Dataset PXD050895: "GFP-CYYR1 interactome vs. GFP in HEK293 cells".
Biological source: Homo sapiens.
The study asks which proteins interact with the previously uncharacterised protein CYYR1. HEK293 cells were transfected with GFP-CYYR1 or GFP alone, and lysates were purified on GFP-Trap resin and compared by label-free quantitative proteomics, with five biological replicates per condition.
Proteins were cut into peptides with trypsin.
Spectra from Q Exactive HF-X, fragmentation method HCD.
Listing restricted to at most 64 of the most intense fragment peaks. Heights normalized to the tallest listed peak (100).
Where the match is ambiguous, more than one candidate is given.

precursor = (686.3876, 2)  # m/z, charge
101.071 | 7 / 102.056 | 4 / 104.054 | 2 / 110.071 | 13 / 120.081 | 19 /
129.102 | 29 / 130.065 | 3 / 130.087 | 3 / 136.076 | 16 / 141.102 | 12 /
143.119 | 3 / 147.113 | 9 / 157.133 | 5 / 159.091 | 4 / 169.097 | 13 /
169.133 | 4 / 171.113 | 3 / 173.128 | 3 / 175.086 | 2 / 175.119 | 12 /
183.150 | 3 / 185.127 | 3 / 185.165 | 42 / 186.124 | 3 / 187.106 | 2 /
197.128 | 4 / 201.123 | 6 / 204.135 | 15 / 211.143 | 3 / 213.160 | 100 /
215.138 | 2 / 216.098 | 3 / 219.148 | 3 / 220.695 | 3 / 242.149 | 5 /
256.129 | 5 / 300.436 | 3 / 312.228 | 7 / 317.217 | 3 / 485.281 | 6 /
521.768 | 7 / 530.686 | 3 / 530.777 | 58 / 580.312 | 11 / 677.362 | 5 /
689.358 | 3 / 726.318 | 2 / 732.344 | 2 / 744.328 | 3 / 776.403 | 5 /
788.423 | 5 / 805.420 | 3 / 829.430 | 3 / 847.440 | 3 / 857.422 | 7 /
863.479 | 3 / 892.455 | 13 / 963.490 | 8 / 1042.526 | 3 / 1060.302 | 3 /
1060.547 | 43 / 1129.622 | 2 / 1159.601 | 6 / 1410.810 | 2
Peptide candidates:
#1 LVVPASQCGSLIGK (secure)
Chemical formula: C60H106N16O18S
Share of listed intensity explained: 73%
Cleavages seen: 9 of 13
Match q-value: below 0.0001
Observed mass: 1370.761 Da
Peak identities: b(2) at 213.160, y(11)++ at 530.777, y(11) at 1060.547, a(2) at 185.165, y(1)-H2O at 129.102, y(2) at 204.135, int(PA) at 169.097, y(9) at 892.455, int(PA-CO) at 141.102, y(12)++ at 580.312, y(1) at 147.113, y(10) at 963.490, y(11)-H2O++ at 521.768, b(3) at 312.228, immonium Q at 101.071, y(12) at 1159.601, int(SL) at 201.123, y(7) at 677.362, int(PAS) at 256.129, int(VP) at 197.128, int(VP-CO) at 169.133, y(2)-H2O at 186.124, y(1)-NH3 at 130.087, int(IG) at 171.113, int(SL-CO) at 173.128, int(IG-CO) at 143.119, int(SQ) at 216.098, y(11)-H2O at 1042.526, y(3) at 317.217, y(8) at 805.420, y(2)-NH3 at 187.106